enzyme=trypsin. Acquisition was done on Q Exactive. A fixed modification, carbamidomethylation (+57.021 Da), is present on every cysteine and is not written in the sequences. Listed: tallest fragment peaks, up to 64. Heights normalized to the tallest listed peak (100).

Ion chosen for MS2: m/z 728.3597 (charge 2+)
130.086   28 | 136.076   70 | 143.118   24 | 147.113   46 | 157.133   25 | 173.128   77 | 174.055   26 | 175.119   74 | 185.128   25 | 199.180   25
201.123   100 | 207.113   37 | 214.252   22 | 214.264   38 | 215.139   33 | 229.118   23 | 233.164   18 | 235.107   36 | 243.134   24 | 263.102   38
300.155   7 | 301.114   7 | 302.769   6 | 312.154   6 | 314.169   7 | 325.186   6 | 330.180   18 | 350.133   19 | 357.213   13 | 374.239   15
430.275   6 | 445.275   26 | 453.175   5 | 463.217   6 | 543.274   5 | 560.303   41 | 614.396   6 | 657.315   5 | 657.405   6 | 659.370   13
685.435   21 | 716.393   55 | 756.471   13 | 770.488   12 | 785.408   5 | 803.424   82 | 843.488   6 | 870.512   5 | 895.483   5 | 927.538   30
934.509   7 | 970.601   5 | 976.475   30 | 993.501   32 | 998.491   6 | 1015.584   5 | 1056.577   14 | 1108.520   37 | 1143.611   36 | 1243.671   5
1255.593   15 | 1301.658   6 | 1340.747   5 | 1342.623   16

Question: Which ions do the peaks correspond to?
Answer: 130.086 y1-NH3 | 147.113 y1 | 173.128 a2 | 201.123 b2 | 207.113 internal SF-CO | 235.107 internal SF | 263.102 internal FD | 301.114 internal DAN | 330.180 b3-H2O | 350.133 internal SFD | 357.213 y3-NH3 | 374.239 y3 | 445.275 y4 | 453.175 internal FDW[+3.9949] | 463.217 b4 | 543.274 y5-NH3 | 560.303 y5 | 659.370 y6 | 716.393 y7 | 785.408 y8-H2O | 803.424 y8 | 976.475 y9-NH3 | 993.501 y9 | 1108.520 y10 | 1255.593 y11 | 1342.623 y12

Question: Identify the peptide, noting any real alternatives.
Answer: LSFDW[+3.9949]SGVDANLK [90%]

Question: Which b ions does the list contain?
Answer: b2 and b4.

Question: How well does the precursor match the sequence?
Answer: The m/z should be 728.3594 in theory, so the error is +0.5 ppm.